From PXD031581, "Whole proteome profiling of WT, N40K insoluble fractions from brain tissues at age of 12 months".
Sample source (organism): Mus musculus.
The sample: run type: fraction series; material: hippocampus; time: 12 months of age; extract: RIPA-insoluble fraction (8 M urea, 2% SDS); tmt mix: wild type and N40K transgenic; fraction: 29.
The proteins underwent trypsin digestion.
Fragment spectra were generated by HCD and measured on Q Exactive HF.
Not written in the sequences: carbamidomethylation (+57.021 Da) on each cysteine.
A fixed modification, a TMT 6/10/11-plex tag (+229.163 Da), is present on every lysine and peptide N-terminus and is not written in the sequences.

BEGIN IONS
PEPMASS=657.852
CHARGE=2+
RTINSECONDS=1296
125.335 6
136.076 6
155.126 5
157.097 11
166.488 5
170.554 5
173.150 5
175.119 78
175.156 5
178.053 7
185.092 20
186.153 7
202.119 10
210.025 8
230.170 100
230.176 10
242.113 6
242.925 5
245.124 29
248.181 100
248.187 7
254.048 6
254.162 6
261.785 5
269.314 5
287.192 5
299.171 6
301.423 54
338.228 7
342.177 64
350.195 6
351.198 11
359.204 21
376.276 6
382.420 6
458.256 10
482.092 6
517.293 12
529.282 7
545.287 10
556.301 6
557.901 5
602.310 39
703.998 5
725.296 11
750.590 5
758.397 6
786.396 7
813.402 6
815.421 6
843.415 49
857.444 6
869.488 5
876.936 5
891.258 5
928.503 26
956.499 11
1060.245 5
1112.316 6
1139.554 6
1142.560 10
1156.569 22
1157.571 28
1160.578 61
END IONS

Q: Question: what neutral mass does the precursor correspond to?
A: Take the m/z, subtract 1.00728, multiply what remains by 2, and you get 1313.689 Da.

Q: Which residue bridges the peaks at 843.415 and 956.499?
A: The peaks are 113.084 apart, matching leucine or isoleucine (L/I) with residue mass 113.084.

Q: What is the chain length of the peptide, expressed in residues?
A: It contains 12 residues.

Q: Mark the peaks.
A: 175.119 y(1)+, 359.204 y(3)+, 857.444 y(9)+, 287.192 b(1)+, 458.256 b(3)+, 545.287 b(4)+, 602.310 b(5)+, 786.396 b(7)+, 843.415 b(8)+, 956.499 b(9)+, 245.124 y(2)-NH3+, 342.177 y(3)-NH3+, 517.293 a(4)+, 758.397 a(7)+, 815.421 a(8)+, 928.503 a(9)+, 242.113 internal SGP, 230.170 cleaved tag

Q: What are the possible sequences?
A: GGNSGPSGLPSR
Estimated confidence: near certain

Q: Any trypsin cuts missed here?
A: It has none.